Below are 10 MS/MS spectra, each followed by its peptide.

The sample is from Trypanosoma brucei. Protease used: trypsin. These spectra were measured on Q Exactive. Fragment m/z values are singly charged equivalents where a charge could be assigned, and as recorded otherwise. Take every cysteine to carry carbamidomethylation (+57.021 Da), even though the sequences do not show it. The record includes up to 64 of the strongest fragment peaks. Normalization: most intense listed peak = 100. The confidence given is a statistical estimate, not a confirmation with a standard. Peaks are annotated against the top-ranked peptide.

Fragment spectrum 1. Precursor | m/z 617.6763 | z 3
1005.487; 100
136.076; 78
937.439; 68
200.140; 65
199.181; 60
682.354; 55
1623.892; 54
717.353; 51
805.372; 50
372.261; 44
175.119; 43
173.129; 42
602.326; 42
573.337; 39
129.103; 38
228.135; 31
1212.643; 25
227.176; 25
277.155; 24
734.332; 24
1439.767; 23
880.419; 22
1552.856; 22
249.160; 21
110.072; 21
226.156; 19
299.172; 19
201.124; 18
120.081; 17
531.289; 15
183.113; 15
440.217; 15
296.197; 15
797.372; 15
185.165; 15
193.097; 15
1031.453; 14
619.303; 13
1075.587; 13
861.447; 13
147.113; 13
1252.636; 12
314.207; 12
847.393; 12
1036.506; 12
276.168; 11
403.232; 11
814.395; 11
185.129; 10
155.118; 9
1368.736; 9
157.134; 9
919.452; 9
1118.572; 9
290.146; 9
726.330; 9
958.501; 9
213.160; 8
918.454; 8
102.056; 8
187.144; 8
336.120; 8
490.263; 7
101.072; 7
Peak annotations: 147.113 -> y(1)+ +K; 372.261 -> y(3)+ +PK; 861.447 -> y(7)+; 1075.587 -> y(9)+ +TI; 1212.643 -> y(10)+ +H; 1368.736 -> y(12)+ +GV; 1439.767 -> y(13)+ +A; 1552.856 -> y(14)+ +L; 1623.892 -> y(15)+ +A; 228.135 -> b(2)+ +NL; 299.172 -> b(3)+ +A; 129.103 -> y(1)-H2O+; 200.140 -> a(2)+; 110.072 -> imm(H)
Match: NLALAGVHTITLCDPKK (very high)
Calculated monoisotopic mass: 1850.0084 Da | Precursor mass error: -0.7 ppm | Explained intensity: 25% | Species: Trypanosoma brucei

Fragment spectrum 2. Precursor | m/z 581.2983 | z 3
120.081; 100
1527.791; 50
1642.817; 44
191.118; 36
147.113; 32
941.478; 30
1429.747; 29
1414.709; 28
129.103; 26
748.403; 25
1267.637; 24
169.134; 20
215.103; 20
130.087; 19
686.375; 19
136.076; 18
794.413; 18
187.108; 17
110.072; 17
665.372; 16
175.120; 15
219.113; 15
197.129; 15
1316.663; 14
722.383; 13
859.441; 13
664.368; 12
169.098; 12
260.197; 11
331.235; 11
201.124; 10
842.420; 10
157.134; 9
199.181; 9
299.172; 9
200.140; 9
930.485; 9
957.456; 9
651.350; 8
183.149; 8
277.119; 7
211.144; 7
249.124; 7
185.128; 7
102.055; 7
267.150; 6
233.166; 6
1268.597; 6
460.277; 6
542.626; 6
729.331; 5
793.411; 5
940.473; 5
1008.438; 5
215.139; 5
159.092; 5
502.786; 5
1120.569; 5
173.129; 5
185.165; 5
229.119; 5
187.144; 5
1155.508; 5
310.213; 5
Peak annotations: 147.113 -> y(1)+ +K; 260.197 -> y(2)+ +L; 331.235 -> y(3)+ +A; 460.277 -> y(4)+ +E; 686.375 -> y(6)+ +PE; 1120.569 -> y(9)+ +YRD; 1267.637 -> y(10)+ +F; 1414.709 -> y(11)+ +F; 1527.791 -> y(12)+ +L; 1642.817 -> y(13)+ +D; 215.103 -> b(2)+ +VD; 129.103 -> y(1)-H2O+; 130.087 -> y(1)-NH3+; 940.473 -> y(8)-NH3+; 187.108 -> a(2)+; 157.134 -> internal AL-CO; 185.128 -> internal AL; 201.124 -> internal DL-CO; 229.119 -> internal DL; 102.055 -> imm(E); 120.081 -> imm(F); 136.076 -> imm(Y)
Match: VDLFFYRDPEEALK (very high)
Calculated monoisotopic mass: 1740.8723 Da | Precursor mass error: +0.4 ppm | Explained intensity: 50%

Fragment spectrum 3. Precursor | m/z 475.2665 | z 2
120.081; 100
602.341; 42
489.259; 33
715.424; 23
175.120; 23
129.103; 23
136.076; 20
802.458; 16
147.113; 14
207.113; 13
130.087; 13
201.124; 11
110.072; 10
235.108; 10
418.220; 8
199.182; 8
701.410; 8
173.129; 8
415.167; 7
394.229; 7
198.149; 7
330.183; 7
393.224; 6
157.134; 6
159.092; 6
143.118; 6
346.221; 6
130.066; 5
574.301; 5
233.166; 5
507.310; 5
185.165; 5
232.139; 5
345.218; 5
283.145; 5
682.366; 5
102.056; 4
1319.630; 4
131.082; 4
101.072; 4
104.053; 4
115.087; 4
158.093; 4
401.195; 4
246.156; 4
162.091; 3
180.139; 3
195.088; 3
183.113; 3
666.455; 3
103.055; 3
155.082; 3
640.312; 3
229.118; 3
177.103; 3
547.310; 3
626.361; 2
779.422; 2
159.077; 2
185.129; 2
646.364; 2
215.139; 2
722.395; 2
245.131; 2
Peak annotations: 175.120 -> y(1)+ +R; 232.139 -> y(2)+ +G; 418.220 -> y(3)+ +W; 489.259 -> y(4)+ +A; 245.131 -> y(4)++; 602.341 -> y(5)+ +I; 715.424 -> y(6)+ +I; 802.458 -> y(7)+ +S; 235.108 -> b(2)+ +FS; 158.093 -> y(1)-NH3+; 401.195 -> y(3)-NH3+; 393.224 -> y(7)-NH3++; 330.183 -> b(3)-H2O+; 207.113 -> a(2)+; 157.134 -> internal IA-CO; 173.129 -> internal SI-CO; 183.113 -> internal SI-H2O; 185.129 -> internal IA; 201.124 -> internal SI; 120.081 -> imm(F); 159.092 -> imm(W)
Match: FSIIAWGR (very high)
Calculated monoisotopic mass: 948.5181 Da | Precursor mass error: +0.3 ppm | Explained intensity: 58% | Species: Trypanosoma brucei

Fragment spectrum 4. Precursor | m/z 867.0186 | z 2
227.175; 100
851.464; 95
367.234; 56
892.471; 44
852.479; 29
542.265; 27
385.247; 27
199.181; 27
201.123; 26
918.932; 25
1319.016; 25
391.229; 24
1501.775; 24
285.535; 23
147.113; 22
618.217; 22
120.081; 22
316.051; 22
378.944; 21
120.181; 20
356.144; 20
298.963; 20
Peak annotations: 147.113 -> y(1)+ +K; 542.265 -> y(4)+ +M(+15.99)TF; 851.464 -> y(7)+ +PLV; 227.175 -> b(2)+ +IL; 199.181 -> a(2)+; 201.123 -> internal LS; 385.247 -> internal LLSA; 120.081 -> imm(F)
Match: ILLSAIGTIPLVM(+15.99)TFK (high)
Calculated monoisotopic mass: 1732.0209 Da | Precursor mass error: +1.0 ppm | Explained intensity: 48% | Species: Trypanosoma brucei

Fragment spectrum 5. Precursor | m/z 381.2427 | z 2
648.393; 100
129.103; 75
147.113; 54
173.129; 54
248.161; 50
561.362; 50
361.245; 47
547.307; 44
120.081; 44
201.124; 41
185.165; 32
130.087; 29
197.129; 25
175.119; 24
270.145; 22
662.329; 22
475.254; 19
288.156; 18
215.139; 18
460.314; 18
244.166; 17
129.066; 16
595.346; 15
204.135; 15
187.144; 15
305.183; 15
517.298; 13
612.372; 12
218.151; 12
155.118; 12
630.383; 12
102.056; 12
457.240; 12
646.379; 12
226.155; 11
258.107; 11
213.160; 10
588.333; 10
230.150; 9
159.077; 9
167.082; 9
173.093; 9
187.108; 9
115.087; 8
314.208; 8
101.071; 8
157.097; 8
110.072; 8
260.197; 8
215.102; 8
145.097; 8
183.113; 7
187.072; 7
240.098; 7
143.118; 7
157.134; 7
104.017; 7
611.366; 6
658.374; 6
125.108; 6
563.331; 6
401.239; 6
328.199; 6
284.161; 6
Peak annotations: 147.113 -> y(1)+ +K; 248.161 -> y(2)+ +T; 361.245 -> y(3)+ +L; 460.314 -> y(4)+ +V; 561.362 -> y(5)+ +T; 648.393 -> y(6)+ +S; 201.124 -> b(2)+ +LS; 401.239 -> b(4)+ +TV; 129.103 -> y(1)-H2O+; 130.087 -> y(1)-NH3+; 230.150 -> y(2)-H2O+; 630.383 -> y(6)-H2O+; 183.113 -> b(2)-H2O+; 284.161 -> b(3)-H2O+; 173.129 -> a(2)+; 270.145 -> internal STV-H2O; 288.156 -> internal STV; 314.208 -> internal TVL
Match: LSTVLTK (very high)
Calculated monoisotopic mass: 760.4695 Da | Precursor mass error: +1.8 ppm | Explained intensity: 50% | Species: Trypanosoma brucei

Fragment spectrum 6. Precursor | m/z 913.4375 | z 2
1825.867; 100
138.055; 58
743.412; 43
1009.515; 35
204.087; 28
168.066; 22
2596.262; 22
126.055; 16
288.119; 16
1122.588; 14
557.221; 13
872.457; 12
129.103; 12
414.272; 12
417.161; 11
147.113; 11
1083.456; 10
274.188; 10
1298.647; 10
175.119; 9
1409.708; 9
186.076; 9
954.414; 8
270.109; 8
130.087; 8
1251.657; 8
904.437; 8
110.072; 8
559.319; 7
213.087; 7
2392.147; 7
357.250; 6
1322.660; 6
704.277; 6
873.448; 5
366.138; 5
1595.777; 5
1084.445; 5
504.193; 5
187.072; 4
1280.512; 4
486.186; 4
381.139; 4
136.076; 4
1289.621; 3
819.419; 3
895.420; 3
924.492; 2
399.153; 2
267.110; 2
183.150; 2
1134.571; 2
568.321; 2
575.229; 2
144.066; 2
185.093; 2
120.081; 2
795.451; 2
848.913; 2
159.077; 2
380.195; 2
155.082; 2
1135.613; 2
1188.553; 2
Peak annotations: 147.113 -> y(1)+ +K; 357.250 -> y(3)+ +PI; 414.272 -> y(4)+ +G; 743.412 -> y(7)+ +PTM; 872.457 -> y(8)+ +E; 1009.515 -> y(9)+ +H; 1122.588 -> y(10)+ +L; 1409.708 -> y(13)+ +SAE; 1595.777 -> y(15)+ +GE; 848.913 -> y(16)++ +T; 288.119 -> b(3)+ +(+42.01)-STG; 417.161 -> b(4)+ +E; 504.193 -> b(5)+ +S; 575.229 -> b(6)+ +A; 704.277 -> b(7)+ +E; 954.414 -> b(9)+ +LH; 1083.456 -> b(10)+ +E; 129.103 -> y(1)-H2O+; 130.087 -> y(1)-NH3+; 213.087 -> b(2)-H2O+; 270.109 -> b(3)-H2O+; 399.153 -> b(4)-H2O+; 486.186 -> b(5)-H2O+; 557.221 -> b(6)-H2O+; 904.437 -> parent-H2O++; 1825.867 -> parent+; 155.082 -> internal GP; 159.077 -> internal TG; 187.072 -> internal GE; 267.110 -> internal HE; 380.195 -> internal ELH; 110.072 -> imm(H)
Match: (+42.01)-STGESAELHEPTMGPIK (very high)
Calculated monoisotopic mass: 1824.8564 Da | Precursor mass error: +2.2 ppm | Explained intensity: 59% | Species: Trypanosoma brucei

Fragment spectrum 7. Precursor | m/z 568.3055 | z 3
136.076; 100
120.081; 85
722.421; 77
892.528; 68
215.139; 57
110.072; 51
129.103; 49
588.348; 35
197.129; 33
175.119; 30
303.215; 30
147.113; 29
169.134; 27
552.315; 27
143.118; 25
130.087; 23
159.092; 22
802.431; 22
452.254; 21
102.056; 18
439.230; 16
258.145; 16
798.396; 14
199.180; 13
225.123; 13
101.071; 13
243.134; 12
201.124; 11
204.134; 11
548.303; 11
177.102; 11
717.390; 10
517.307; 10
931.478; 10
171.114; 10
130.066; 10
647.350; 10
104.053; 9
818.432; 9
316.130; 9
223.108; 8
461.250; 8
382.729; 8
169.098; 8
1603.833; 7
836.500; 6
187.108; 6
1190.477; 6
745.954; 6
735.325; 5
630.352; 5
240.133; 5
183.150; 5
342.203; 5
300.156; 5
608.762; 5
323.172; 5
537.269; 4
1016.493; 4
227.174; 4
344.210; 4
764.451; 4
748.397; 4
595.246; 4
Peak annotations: 175.119 -> y(1)+ +R; 303.215 -> y(2)+ +K; 517.307 -> y(4)+ +VD; 588.348 -> y(5)+ +A; 344.210 -> y(6)++ +V; 802.431 -> y(7)+ +D; 931.478 -> y(8)+ +E; 1603.833 -> y(14)+; 197.129 -> b(2)+ +VP; 1016.493 -> b(9)+; 169.134 -> a(2)+; 102.056 -> imm(E); 120.081 -> imm(F)
Match: VPVESFLEDVAVDKR (very high)
Calculated monoisotopic mass: 1701.8938 Da | Precursor mass error: +0.5 ppm | Explained intensity: 27% | Species: Trypanosoma brucei

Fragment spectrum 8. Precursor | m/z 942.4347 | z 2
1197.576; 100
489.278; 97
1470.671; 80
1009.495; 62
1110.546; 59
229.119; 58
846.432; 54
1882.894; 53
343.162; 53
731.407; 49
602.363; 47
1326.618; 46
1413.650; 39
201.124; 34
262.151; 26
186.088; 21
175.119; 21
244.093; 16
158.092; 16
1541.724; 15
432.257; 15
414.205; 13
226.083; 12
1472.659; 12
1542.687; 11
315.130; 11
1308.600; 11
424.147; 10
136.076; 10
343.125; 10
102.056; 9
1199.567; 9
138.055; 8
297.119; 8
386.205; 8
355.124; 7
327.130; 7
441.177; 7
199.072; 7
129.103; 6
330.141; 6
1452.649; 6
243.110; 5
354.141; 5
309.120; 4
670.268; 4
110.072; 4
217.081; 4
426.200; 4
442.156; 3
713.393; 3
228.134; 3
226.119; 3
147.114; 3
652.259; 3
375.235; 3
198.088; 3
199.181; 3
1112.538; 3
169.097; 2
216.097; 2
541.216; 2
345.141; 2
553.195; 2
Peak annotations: 175.119 -> y(1)+ +R; 262.151 -> y(2)+ +S; 375.235 -> y(3)+ +L; 432.257 -> y(4)+ +G; 489.278 -> y(5)+ +G; 602.363 -> y(6)+ +I; 731.407 -> y(7)+ +E; 846.432 -> y(8)+ +D; 1009.495 -> y(9)+ +Y; 1110.546 -> y(10)+ +T; 1197.576 -> y(11)+ +S; 1326.618 -> y(12)+ +E; 1413.650 -> y(13)+ +S; 1470.671 -> y(14)+ +G; 229.119 -> b(2)+ +VE; 343.162 -> b(3)+ +N; 158.092 -> y(1)-NH3+; 713.393 -> y(7)-H2O+; 1308.600 -> y(12)-H2O+; 670.268 -> b(7)-NH3+; 201.124 -> a(2)+; 186.088 -> internal NA; 198.088 -> internal AGS-H2O; 199.072 -> internal SE-H2O; 216.097 -> internal AGS; 217.081 -> internal SE; 226.083 -> internal EN-H2O; 228.134 -> internal IGG; 243.110 -> internal NAG; 244.093 -> internal EN; 297.119 -> internal ENA-H2O; 315.130 -> internal ENA; 330.141 -> internal NAGS; 345.141 -> internal AGSE; 102.056 -> imm(E); 136.076 -> imm(Y)
Match: VENAGSESTYDEIGGLSR (very high)
Calculated monoisotopic mass: 1882.8545 Da | Precursor mass error: +0.2 ppm | Explained intensity: 82% | Species: Trypanosoma brucei

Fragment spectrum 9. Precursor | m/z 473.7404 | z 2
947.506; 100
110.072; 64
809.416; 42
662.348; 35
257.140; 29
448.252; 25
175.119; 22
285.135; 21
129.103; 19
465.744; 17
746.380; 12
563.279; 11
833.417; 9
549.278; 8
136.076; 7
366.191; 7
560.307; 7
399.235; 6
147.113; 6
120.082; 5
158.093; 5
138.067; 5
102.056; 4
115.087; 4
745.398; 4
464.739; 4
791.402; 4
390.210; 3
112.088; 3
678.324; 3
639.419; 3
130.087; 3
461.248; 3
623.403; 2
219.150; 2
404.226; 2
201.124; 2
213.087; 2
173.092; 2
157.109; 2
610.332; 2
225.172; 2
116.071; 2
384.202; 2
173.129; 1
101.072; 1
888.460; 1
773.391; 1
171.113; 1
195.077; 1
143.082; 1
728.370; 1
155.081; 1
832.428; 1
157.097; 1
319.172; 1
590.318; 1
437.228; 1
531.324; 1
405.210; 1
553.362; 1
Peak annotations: 175.119 -> y(1)+ +R; 448.252 -> y(4)+ +TAT; 563.279 -> y(5)+ +D; 662.348 -> y(6)+ +V; 809.416 -> y(7)+ +F; 405.210 -> y(7)++; 285.135 -> b(2)+ +HF; 384.202 -> b(3)+ +V; 157.109 -> y(1)-H2O+; 158.093 -> y(1)-NH3+; 791.402 -> y(7)-H2O+; 366.191 -> b(3)-H2O+; 257.140 -> a(2)+; 464.739 -> parent-H2O++; 155.081 -> internal TA-H2O; 173.092 -> internal TA; 110.072 -> imm(H); 112.088 -> imm(R-NH3); 120.082 -> imm(F)
Match: HFVDTATR (very high)
Calculated monoisotopic mass: 945.4668 Da | Precursor mass error: -0.6 ppm | Explained intensity: 53%

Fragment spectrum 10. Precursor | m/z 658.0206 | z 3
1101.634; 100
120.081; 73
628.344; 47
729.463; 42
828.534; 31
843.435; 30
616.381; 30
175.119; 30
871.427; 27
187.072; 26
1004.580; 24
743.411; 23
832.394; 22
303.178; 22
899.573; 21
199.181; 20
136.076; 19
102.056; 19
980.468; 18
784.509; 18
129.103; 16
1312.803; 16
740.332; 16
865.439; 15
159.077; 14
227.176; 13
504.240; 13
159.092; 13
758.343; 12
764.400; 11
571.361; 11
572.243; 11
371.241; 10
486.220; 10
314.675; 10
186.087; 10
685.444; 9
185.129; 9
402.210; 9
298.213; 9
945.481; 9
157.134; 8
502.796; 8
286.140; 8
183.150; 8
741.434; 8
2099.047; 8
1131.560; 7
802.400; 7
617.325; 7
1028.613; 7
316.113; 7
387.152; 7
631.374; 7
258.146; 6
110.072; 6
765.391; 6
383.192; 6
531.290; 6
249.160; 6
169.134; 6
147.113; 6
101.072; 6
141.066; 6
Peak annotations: 175.119 -> y(1)+ +R; 631.374 -> y(5)+; 1004.580 -> y(8)+ +PYL; 502.796 -> y(8)++; 1101.634 -> y(9)+ +P; 572.243 -> b(6)+; 758.343 -> b(8)+ +VS; 871.427 -> b(9)+ +L; 740.332 -> b(8)-H2O+; 843.435 -> a(9)+; 102.056 -> imm(E); 136.076 -> imm(Y)
Match: RGGEGDVSLPPYLLLTER (high)
Calculated monoisotopic mass: 1971.0425 Da | Precursor mass error: -1.3 ppm | Explained intensity: 29% | Species: Trypanosoma brucei